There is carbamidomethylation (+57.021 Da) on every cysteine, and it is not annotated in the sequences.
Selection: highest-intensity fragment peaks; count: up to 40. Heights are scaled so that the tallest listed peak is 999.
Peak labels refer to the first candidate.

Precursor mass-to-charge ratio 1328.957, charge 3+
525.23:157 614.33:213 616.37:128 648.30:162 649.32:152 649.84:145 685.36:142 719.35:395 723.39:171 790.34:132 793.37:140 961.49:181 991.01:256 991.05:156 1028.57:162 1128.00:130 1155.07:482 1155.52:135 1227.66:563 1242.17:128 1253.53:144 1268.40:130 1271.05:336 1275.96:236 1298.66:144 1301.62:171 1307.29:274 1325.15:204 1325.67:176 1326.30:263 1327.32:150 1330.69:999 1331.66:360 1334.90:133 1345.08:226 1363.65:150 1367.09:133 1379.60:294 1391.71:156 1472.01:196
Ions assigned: 648.30 -> y5, 719.35 -> y6 +A, 1227.66 -> y11, 614.33 -> y11++, 649.84 -> y12++ +A, 723.39 -> y13++ +F, 1379.60 -> b26++
Interpretation: LNFHGM(+15.99)CFQDSPSGVGDGVQFATAFAPGIQIAATWDR [about even, 60%]

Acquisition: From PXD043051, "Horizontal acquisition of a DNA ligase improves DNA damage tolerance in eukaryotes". Taxon: Adineta vaga. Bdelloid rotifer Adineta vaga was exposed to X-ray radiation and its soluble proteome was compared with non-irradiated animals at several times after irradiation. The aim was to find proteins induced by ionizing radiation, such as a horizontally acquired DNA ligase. Sample details: material: whole animal soluble protein extract. Protease for the digest: trypsin. The spectra were recorded on timsTOF Pro.